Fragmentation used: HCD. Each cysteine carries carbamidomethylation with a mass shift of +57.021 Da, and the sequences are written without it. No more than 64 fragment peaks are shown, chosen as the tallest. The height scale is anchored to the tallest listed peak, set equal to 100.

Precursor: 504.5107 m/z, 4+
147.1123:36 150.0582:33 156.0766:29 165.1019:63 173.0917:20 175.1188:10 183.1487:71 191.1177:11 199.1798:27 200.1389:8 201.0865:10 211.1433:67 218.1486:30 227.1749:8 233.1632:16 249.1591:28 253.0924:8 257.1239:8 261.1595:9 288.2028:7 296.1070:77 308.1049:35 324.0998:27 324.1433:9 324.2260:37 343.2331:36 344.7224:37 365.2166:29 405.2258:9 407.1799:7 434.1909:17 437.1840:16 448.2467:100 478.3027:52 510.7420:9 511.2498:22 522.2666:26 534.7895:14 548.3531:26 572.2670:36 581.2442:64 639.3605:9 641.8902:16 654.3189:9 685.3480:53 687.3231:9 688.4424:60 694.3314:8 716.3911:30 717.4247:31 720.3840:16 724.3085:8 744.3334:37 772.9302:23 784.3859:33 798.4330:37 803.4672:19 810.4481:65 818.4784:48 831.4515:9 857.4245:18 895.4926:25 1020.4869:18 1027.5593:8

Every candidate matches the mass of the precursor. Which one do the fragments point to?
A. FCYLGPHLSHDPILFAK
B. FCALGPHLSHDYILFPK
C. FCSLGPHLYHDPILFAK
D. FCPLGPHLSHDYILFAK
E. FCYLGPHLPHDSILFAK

A
Count the b and y ions that match: 12 for A, 4 for B, 8 for C, 5 for D and 9 for E.

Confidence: 0.99
Assigned peaks: y1 (147.1123) | y2 (218.1486) | y3 (365.2166) | y4 (478.3027) | y6 (688.4424) | y6^2 (344.7224) | y7 (803.4672) | y9 (1027.5593) | y11^2 (639.3605) | y13^2 (716.3911) | y14^2 (772.9302) | b2 (308.1049) | y2-H2O (200.1389) | int(PIL) (324.2260) | int(LGPH) (405.2258) | int(CYL) (437.1840) | int(PHLSHD) (687.3231)